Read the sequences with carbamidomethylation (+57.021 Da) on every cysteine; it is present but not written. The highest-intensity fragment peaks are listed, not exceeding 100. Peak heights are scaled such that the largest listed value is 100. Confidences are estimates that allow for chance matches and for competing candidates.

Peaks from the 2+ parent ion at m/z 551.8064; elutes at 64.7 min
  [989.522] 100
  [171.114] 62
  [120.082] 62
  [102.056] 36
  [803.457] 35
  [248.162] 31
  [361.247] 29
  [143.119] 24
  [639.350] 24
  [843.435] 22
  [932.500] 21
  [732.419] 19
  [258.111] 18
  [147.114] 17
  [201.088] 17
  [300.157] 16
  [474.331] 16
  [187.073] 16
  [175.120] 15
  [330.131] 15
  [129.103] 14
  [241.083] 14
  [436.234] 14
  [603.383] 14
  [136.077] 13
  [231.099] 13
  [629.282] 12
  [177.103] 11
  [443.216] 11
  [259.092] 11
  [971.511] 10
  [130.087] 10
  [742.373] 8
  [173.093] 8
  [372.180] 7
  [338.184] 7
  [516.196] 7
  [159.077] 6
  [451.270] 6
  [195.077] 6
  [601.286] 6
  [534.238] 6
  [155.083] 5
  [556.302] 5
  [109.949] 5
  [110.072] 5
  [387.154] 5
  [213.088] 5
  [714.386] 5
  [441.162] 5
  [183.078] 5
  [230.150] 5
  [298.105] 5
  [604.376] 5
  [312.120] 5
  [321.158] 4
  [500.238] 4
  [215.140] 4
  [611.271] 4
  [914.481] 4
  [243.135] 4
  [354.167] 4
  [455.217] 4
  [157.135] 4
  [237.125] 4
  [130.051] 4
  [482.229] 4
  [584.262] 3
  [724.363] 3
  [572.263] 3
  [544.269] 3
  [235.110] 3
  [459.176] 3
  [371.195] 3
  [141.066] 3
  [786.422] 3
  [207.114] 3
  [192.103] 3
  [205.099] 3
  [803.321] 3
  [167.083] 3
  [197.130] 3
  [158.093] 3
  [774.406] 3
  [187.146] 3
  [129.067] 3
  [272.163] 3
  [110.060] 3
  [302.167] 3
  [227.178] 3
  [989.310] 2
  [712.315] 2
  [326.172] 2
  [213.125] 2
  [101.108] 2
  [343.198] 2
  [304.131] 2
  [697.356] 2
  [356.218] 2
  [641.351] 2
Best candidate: IGEAEELLTK 0.99
PTMs: none
Chemical formula: C48H83N11O18
Theoretical neutral mass: 1101.5918 Da
Precursor error: +5.9 ppm
Cleavages seen: 9 of 9
Protein: Protein channel (TOM70, Q59LZ5)
Location: 539-548
Protein's organism: Candida albicans
Measured neutral mass: 1101.598 Da
Order not shown by the fragments: none
Fragment assignments: 989.522 (y9); 171.114 (b2); 102.056 (Imm-E); 803.457 (y7); 248.162 (y2); 361.247 (y3); 143.119 (a2); 932.500 (y8); 732.419 (y6); 258.111 (int. GEA); 147.114 (y1); 201.088 (int. EA); 300.157 (b3); 474.331 (y4); 187.073 (int. GE); 330.131 (int. EAE); 129.103 (y1-H2O); 241.083 (int. EE-H2O); 231.099 (int. EE-CO); 629.282 (b6); 443.216 (int. AEEL); 259.092 (int. EE); 971.511 (y9-H2O); 130.087 (y1-NH3); 742.373 (b7); 173.093 (int. EA-CO); 372.180 (int. EEL); 159.077 (int. GE-CO); 601.286 (a6); 387.154 (int. GEAE); 183.078 (int. EA-H2O); 230.150 (y2-H2O); 312.120 (int. EAE-H2O); 500.238 (b5); 215.140 (int. LT); 611.271 (b6-H2O); 914.481 (y8-H2O); 243.135 (int. EL); 354.167 (int. EEL-H2O); 482.229 (b5-H2O); 724.363 (b7-H2O); 459.176 (int. EAEE); 371.195 (b4); 197.130 (int. LT-H2O); 187.146 (int. LT-CO); 272.163 (a3); 227.178 (int. LL); 101.108 (Imm-K); 343.198 (a4); 356.218 (int. ELL)

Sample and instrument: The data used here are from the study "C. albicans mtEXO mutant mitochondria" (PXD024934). Sample: Candida albicans. Sample details: material: isolated mitochondria; extract: FASP trypsin digest. Enzymatic digestion was performed using trypsin. The instrument was LTQ Orbitrap Elite, and the fragmentation method was HCD.